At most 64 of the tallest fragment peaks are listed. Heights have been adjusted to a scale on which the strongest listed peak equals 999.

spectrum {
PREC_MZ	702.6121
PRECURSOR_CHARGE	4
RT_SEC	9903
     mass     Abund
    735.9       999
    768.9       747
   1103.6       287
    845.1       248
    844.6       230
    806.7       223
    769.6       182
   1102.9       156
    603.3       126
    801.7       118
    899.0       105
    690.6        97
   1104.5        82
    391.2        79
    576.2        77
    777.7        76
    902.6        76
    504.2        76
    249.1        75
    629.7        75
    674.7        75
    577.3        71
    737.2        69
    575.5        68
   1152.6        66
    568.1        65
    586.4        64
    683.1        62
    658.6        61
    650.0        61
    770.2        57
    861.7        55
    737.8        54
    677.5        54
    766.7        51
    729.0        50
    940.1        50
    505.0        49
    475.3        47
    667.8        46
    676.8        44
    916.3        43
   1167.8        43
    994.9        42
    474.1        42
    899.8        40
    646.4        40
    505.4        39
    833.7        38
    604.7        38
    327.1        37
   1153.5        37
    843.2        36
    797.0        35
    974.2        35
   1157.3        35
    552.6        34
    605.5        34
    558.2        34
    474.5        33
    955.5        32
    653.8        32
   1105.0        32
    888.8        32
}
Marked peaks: 735.9 (y20+++), 1152.6 (y21++), 768.9 (y21+++), 806.7 (y22+++), 844.6 (y23+++), 899.0 (y24+++), 391.2 (b3), 504.2 (b4), 249.1 (a2), 603.3 (y5 or b5), 1102.9 (y20++ or b20++)
Peptide candidates:
1) LYNIVPYGIDATGHIDYADLEKQAK [0.90]
Formula: C128H195N31O40
Explained intensity: 47%
Bond coverage: 5 of 24
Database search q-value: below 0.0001
Organism: Escherichia coli
Measured neutral mass: 2806.419 Da

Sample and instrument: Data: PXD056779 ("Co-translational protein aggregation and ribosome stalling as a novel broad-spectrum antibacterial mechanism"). The sample under study is from Escherichia coli. Sample details: material: cells. The digest was prepared with trypsin. Instrument used: LTQ Orbitrap Elite. Expect fragment mass errors of up to 0.5 m/z.